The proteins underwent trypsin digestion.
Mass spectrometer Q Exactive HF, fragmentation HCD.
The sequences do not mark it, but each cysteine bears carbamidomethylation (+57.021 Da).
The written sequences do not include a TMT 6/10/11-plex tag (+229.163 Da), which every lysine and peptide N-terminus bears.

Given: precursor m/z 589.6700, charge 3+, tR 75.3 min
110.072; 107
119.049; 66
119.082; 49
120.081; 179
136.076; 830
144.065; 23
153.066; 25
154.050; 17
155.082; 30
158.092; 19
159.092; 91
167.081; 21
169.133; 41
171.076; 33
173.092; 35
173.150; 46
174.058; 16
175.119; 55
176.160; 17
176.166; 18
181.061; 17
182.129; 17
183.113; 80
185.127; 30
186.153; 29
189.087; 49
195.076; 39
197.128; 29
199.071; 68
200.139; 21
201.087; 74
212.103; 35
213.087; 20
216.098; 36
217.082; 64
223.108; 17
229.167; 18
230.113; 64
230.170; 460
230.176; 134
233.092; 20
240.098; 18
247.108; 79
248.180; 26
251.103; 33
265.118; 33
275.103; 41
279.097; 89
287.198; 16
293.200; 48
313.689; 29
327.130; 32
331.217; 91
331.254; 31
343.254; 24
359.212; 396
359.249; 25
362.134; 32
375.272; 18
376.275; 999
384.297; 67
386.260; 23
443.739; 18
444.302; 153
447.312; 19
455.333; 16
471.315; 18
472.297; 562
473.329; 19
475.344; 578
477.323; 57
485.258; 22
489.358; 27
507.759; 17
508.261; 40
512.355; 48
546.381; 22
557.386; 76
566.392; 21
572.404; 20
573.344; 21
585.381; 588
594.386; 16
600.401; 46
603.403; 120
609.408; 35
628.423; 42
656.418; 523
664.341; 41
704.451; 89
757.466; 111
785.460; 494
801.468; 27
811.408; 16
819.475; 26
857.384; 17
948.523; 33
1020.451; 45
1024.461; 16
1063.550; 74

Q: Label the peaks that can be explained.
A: 376.275 y1 +K, 475.344 y2 +V, 603.403 y3 +Q, 704.451 y4 +T, 819.475 y5 +D, 359.212 b1 +E, 472.297 b2 +I, 585.381 b3 +I, 656.418 b4 +A, 785.460 b5 +E, 948.523 b6 +Y, 1063.550 b7 +D, 359.249 y1-NH3, 801.468 y5-H2O, 331.217 a1, 444.302 a2, 557.386 a3, 628.423 a4, 757.466 a5, 173.092 int AE-CO, 185.127 int IA, 189.087 int DT-CO, 199.071 int DT-H2O, 201.087 int AE, 212.103 int TQ-H2O, 217.082 int DT, 230.113 int TQ, 251.103 int YD-CO, 279.097 int YD, 136.076 imm(Y), 230.170 tag ion

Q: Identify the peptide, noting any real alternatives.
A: EIIAEYDTQVK (99%)

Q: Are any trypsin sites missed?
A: Zero missed sites.

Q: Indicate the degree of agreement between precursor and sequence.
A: The theoretical value, m/z 589.6695, yields a relative error of +0.8 ppm.

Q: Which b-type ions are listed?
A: b1, b2, b3, b4, b5, b6 and b7.

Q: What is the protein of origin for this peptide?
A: SLIT-ROBO Rho GTPase-activating protein 2 (SRGAP2, O75044), residues 12 to 22 (shared; other genes: 2).